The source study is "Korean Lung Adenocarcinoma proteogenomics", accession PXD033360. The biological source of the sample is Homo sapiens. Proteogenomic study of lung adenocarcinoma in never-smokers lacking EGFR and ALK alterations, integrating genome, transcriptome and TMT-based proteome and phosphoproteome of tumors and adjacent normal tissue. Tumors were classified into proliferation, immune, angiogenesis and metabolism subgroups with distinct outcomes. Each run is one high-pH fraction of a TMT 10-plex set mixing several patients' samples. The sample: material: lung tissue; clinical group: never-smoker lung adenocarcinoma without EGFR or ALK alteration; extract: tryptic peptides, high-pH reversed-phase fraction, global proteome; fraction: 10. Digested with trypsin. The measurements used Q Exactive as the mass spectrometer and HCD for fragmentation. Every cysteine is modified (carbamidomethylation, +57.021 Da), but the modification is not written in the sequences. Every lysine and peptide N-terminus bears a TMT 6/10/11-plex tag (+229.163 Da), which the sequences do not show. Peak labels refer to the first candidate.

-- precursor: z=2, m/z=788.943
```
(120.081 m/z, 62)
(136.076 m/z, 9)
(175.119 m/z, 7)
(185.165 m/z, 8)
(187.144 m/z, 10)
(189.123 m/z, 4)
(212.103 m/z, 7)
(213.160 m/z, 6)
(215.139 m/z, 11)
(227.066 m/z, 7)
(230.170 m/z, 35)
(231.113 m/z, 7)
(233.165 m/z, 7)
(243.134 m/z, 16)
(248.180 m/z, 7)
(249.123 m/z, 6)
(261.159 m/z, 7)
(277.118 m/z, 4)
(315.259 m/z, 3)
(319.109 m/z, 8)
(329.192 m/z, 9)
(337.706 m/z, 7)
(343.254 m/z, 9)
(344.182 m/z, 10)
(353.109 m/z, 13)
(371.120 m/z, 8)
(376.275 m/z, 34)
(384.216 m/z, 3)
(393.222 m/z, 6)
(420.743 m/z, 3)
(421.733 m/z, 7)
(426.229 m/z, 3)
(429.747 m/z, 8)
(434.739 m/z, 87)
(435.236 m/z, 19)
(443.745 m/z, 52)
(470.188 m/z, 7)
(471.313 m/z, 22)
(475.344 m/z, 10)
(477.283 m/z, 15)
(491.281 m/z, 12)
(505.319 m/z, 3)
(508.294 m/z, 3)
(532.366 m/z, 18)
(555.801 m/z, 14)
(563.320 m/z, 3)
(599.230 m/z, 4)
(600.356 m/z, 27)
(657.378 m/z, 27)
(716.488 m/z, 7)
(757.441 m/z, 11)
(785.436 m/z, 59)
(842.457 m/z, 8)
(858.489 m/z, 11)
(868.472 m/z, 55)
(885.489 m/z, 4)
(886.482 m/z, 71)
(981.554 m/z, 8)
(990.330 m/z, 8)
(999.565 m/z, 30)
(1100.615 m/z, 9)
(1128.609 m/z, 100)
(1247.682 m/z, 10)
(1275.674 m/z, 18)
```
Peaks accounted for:
120.08 imm F
185.17 internal LV-28
187.14 internal TL-28
189.12 y2
213.16 internal LV
215.14 internal TL
230.17 tag ion
233.17 internal FL-28
243.13 internal LE
249.12 internal EF-28
261.16 internal FL
277.12 internal EF
315.26 a1
343.25 b1
344.18 internal TLE
471.31 b2
600.36 b3
657.38 b4
757.44 a5
785.44 b5
858.49 a6
868.47 b6-18
886.48 b6
981.55 b7-18
999.57 b7
1100.62 a8
1128.61 b8
1247.68 a9
1275.67 b9
First choice: LQEGQTLEFLVA
Confidence: secure, 99%
Runners-up: nothing close
Modified residues: only the fixed ones | Molecular formula: C69[13C]4H118N15[15N]O22 | Calculated mass: 1575.8711 Da | Intensity explained: 61% | Source protein: Laminin subunit beta-2 (LAMB2, P55268) | Protein positions: 602-613 | Taxon: Homo sapiens | Precursor neutral mass: 1575.871 Da | Order not fixed by the main ion series: V11-A12